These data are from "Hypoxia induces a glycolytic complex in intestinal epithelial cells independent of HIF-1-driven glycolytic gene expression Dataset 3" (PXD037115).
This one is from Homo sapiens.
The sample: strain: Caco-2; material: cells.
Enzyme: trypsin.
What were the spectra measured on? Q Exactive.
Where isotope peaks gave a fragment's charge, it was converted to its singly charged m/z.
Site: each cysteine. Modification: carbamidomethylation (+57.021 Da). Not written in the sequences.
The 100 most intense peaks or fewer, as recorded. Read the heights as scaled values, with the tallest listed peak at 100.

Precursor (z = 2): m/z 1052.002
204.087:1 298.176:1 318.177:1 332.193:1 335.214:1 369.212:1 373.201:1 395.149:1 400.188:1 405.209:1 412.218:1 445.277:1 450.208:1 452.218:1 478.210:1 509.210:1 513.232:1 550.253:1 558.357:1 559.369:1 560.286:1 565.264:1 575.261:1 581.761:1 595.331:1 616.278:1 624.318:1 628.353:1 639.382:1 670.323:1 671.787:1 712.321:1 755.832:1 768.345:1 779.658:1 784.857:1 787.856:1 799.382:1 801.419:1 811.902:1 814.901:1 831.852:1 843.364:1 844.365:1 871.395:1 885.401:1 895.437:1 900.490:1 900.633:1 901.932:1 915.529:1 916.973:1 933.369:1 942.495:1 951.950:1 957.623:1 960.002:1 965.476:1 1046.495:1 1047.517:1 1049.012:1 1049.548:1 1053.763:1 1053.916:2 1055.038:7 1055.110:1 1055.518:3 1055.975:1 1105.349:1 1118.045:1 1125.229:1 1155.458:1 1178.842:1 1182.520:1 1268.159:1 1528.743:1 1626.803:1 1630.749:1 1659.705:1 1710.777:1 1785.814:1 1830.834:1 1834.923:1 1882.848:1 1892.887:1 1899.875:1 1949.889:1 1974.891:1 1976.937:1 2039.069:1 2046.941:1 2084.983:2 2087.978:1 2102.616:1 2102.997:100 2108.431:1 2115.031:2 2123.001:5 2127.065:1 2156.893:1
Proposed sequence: FGICPHMTEDNKDLIQGK (0.60)
Precursor neutral mass: 2101.989 Da
Peak assignments: 318.177 = b3; 332.193 = y3; 445.277 = y4; 478.210 = b4; 558.357 = y5; 575.261 = b5; 712.321 = b6; 843.364 = b7; 915.529 = y8; 1528.743 = y13; 1785.814 = y15; 1882.848 = b16-NH3; 1899.875 = b16; 2102.997 = precursor